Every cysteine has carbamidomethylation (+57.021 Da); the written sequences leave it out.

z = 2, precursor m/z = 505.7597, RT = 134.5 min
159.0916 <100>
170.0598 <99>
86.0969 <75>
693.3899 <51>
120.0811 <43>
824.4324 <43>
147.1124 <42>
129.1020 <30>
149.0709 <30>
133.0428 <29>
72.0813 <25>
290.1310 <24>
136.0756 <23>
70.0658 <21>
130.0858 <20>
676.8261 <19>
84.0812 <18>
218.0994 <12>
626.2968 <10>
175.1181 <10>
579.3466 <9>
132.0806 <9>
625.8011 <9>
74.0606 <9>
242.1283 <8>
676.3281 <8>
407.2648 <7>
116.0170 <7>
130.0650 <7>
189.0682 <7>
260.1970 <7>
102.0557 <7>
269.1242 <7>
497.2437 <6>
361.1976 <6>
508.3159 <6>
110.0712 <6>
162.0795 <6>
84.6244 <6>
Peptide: WMNATFLK
ID confidence: confident
Intensity explained: 57%
Bonds covered: 7 of 7
Neutral mass: 1009.505 Da
What each peak is:
74.06,imm T
84.08,imm K-NH3
86.10,imm L/I
120.08,imm F
129.10,y1-H2O
130.09,y1-NH3
147.11,y1
159.09,imm W
260.20,y2
290.13,a2
407.26,y3
497.24,p-NH3++
508.32,y4
579.35,y5
693.39,y6
824.43,y7

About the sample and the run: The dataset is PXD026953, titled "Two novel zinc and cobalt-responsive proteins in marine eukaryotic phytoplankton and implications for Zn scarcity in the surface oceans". Sample details: organism: Thalassiosira pseudonana; strain: CCMP1335; material: whole cells; treatment: zinc added (no cobalt); time: log phase; medium: EDTA-buffered trace metal seawater medium. Digestion of the proteins employed trypsin. Mass spectrometer used: Q Exactive.